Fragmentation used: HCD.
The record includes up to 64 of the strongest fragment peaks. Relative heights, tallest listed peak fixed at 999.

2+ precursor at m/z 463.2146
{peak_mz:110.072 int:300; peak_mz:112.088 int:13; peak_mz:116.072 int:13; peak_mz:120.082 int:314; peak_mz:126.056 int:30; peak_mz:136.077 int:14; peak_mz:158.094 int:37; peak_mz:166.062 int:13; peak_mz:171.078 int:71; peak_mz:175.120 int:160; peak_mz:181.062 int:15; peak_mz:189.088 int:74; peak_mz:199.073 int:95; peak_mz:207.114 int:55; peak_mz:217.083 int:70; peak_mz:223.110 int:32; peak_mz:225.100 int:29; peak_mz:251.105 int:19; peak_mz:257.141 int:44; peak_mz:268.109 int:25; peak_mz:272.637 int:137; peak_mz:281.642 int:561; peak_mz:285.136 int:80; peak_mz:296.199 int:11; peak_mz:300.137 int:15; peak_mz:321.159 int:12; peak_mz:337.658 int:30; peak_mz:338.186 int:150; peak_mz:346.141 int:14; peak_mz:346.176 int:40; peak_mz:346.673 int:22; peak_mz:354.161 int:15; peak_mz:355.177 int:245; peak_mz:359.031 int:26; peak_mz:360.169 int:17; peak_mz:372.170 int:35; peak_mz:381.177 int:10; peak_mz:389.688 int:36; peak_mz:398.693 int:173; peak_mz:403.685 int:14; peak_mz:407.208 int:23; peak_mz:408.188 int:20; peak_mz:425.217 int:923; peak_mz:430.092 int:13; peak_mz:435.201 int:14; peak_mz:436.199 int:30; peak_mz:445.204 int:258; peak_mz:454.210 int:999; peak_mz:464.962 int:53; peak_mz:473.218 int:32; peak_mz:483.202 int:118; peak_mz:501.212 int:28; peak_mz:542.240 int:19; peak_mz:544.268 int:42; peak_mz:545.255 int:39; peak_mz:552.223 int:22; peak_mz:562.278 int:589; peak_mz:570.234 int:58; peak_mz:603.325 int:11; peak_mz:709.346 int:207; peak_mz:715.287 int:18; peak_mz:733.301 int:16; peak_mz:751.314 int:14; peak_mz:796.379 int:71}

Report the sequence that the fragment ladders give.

The precursor ion (m/z 463.2146, charge 2+) has a neutral mass of 924.415 Da.

y ladder, read from the C-terminal end, beginning with water plus a proton (19.018):
y1 175.120: +156.102 = R
y2 338.186: +163.066 = Y
y3 425.217: +87.031 = S
y4 562.278: +137.061 = H
y5 709.346: +147.068 = F
y6 796.379: +87.033 = S
Delta mass, final y ion to intact peptide (MH+): 129.04 = E

Stepping through the b ions from the N-terminus, beginning from a proton (1.007):
b2 217.083: +216.076 = a gap (could be D + T, or E + S, in either order)
b4 501.212: +284.129 = a gap (could be F + H, in either order)
b6 751.314: +250.102 = a gap (could be S + Y, in either order)
Going from the last b ion to the whole peptide (MH+ minus water): 156.10 = R

The matched peptide is ESFHSYR, calculated mass 924.409 Da.

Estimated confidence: high
Labelled peaks:
* 454.210 = prec-H2O 2+
* 425.217 = y3
* 562.278 = y4
* 281.642 = y4 2+
* 120.082 = Imm-F
* 110.072 = Imm-H
* 355.177 = y5 2+
* 709.346 = y5
* 398.693 = y6 2+
* 175.120 = y1
* 338.186 = y2
* 272.637 = y4-H2O 2+
* 483.202 = b4-H2O
* 199.073 = b2-H2O
* 285.136 = internal FH
* 189.088 = a2
* 796.379 = y6
* 217.083 = b2
* 570.234 = b5-H2O
* 257.141 = internal FH-CO
* 544.268 = y4-H2O
* 346.176 = y5-H2O 2+
* 545.255 = y4-NH3
* 158.094 = y1-NH3
* 389.688 = y6-H2O 2+
* 372.170 = internal SFH
* 223.110 = internal SY-CO
* 473.218 = a4
* 225.100 = internal HS
* 501.212 = b4
* 407.208 = y3-H2O
* 408.188 = y3-NH3
* 251.105 = internal SY
* 733.301 = b6-H2O
* 354.161 = internal SFH-H2O
* 346.141 = b3-H2O
* 136.077 = Imm-Y
* 751.314 = b6
* 112.088 = Imm-R-NH3
* 321.159 = y2-NH3